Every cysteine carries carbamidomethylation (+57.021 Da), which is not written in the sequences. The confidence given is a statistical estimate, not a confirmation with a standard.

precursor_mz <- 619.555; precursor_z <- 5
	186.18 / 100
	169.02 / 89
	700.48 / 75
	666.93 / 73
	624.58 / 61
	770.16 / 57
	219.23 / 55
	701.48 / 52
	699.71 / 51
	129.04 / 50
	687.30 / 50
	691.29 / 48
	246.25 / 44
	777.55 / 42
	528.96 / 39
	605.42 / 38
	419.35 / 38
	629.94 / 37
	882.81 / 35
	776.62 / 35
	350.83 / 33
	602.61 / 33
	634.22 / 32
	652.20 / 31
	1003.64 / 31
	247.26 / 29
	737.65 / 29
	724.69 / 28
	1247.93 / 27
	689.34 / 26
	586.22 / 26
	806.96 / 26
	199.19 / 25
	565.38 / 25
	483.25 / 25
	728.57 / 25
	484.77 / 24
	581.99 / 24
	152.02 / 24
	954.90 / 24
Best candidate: GQFVLNQPIKTLGLHTVPVTLHPEVEVK, probable
Formula: C143H233N37O39
Calculated mass: 3092.7386 Da
Intensity explained: 30%
Bond coverage: 8 of 27
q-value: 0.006
Taxon: Methylorubrum extorquens
Neutral mass: 3092.739 Da
Residues the ladder does not order: G1-Q2, F3-Q7, I9-H15, T16-V17, P18-L21, P23-E26, V27-K28
Identified fragments:
	186.18 / 100 = b2
	169.02 / 89 = ?
	700.48 / 75 = y6
	666.93 / 73 = ?
	624.58 / 61 = y11^2+
	770.16 / 57 = y21^3+
	219.23 / 55 = ?
	701.48 / 52 = ?
	699.71 / 51 = ?
	129.04 / 50 = ?
	687.30 / 50 = ?
	691.29 / 48 = ?
	246.25 / 44 = y2
	777.55 / 42 = ?
	528.96 / 39 = ?
	605.42 / 38 = ?
	419.35 / 38 = y7^2+
	629.94 / 37 = ?
	882.81 / 35 = ?
	776.62 / 35 = ?
	350.83 / 33 = y6^2+
	602.61 / 33 = ?
	634.22 / 32 = ?
	652.20 / 31 = ?
	1003.64 / 31 = ?
	247.26 / 29 = ?
	737.65 / 29 = y20^3+
	724.69 / 28 = y13^2+
	1247.93 / 27 = y11
	689.34 / 26 = ?
	586.22 / 26 = ?
	806.96 / 26 = ?
	199.19 / 25 = ?
	565.38 / 25 = ?
	483.25 / 25 = ?
	728.57 / 25 = ?
	484.77 / 24 = ?
	581.99 / 24 = ?
	152.02 / 24 = ?
	954.90 / 24 = ?

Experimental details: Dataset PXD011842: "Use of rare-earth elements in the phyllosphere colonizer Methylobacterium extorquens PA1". The sample was obtained from Methylorubrum extorquens PA1. Conditions of this sample: strain: PA1; material: bacterial cells. The enzyme used for digestion was trypsin. Run on Orbitrap Fusion, fragmented with HCD. Fragment tolerance: 0.5 m/z.